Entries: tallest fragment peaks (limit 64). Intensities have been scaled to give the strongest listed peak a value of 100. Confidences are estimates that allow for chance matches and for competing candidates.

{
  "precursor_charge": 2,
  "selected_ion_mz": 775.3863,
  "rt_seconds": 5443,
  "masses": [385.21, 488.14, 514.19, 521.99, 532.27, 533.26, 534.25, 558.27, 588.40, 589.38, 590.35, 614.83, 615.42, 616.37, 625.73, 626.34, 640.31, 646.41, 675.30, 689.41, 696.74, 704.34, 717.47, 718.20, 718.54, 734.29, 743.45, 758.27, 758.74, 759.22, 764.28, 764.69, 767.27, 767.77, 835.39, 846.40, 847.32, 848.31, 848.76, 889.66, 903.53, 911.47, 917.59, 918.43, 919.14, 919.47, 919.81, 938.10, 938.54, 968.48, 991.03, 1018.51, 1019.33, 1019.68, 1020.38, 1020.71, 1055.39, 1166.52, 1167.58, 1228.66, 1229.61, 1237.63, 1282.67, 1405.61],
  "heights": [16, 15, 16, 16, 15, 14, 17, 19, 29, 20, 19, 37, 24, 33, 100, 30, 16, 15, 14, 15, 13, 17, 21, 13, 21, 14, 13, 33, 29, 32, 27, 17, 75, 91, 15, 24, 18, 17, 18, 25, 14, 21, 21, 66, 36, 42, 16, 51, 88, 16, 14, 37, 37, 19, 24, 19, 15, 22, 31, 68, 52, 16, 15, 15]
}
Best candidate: VGLDFTAEEGEALAK (0.90)
Mods: none | Share of listed intensity explained: 17% | Species: Prymnesium parvum | Order taken from the database: V1-D4, G10-K15
Annotation:
  385.21 b4
  514.19 b5-18 or y5-17
  532.27 b5
  588.40 y6
  615.42 b6-18
  704.34 b7
  717.47 y7
  767.27 precursor-17^2
  846.40 y8
  917.59 y9
  1018.51 y10

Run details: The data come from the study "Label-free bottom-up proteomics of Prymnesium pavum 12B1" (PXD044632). Sample source (organism): Prymnesium parvum. Sample conditions: strain: 12B1; material: lyophilized cell pellet; extract: tryptic peptides (urea/SDS lysate). Digest: trypsin. Fragmentation: CID; instrument: Orbitrap Fusion. Fragment m/z values are accurate only to about 0.5.